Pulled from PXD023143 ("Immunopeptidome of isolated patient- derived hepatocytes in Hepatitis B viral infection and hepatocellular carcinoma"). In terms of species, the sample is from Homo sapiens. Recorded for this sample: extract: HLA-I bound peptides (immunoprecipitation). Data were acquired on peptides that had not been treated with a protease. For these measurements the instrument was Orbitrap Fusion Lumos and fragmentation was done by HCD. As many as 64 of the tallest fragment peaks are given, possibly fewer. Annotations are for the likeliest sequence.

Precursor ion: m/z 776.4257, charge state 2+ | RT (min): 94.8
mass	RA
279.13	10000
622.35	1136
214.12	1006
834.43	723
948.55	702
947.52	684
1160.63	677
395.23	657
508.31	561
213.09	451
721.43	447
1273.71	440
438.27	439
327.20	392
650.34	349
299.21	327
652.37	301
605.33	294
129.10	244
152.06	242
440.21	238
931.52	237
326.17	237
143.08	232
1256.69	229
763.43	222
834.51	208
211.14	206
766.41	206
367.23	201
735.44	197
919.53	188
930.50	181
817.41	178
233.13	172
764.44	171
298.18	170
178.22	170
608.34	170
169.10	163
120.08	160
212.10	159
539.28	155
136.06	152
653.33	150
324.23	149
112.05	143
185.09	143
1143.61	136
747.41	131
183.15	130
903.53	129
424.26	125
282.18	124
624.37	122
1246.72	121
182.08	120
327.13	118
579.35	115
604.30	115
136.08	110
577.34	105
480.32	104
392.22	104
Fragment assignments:
  182.08 y1
  279.13 y2
  392.22 y3
  604.30 y5
  143.08 b2
  214.12 b3
  327.20 b4
  424.26 b5
  608.34 b7
  721.43 b8
  834.51 b9
  948.55 b10
  1160.63 b12
  1273.71 b13
  931.52 b10-NH3
  1143.61 b12-NH3
  1256.69 b13-NH3
  299.21 a4
  183.15 LP-CO internal
  185.09 PS internal
  211.14 LP internal
  212.10 NP internal
  213.09 PD internal
  282.18 ALP internal
  298.18 LPS internal
  324.23 PIL internal
  326.17 PDI internal
  327.13 NPD internal
  395.23 LPSP internal
  438.27 PILN internal
  440.21 LNPD internal
  508.31 PSPIL internal
  622.35 PSPILN internal
  136.08 imm Y
Peptide: AAALPSPILNPDIPY (0.99)
Monoisotopic mass: 1550.8344 Da
Error: +1.5 ppm
Share of listed intensity explained: 76%
Bond coverage: 11 of 14
Neutral mass: 1550.837 Da
Residues whose order the peaks leave open: S6-P7, P11-D12